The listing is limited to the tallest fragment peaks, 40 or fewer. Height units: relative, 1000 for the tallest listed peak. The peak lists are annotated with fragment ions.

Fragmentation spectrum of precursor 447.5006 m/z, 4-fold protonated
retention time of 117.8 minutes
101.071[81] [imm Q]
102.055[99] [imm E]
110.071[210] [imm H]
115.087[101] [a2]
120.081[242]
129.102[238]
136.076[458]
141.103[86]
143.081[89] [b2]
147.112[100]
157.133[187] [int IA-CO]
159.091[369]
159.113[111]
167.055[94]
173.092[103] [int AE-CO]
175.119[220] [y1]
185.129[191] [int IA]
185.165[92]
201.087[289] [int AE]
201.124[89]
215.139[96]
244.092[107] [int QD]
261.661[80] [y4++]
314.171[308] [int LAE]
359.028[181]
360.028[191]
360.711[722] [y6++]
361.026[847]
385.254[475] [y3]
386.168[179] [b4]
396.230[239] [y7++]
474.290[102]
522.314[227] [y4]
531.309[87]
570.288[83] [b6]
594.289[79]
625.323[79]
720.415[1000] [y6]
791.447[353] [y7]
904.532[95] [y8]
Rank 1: AAQDIALAELAPTHPIR
Confidence: 99%
Alternative assignments: nothing close
Modified residues: none
Chemical formula: C79H131N23O24
Theoretical neutral mass: 1785.9737 Da
Error: -0.2 ppm
Explained intensity: 61%
Measured neutral mass: 1785.973 Da

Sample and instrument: For digestion, trypsin was used. The instrument used was Q Exactive.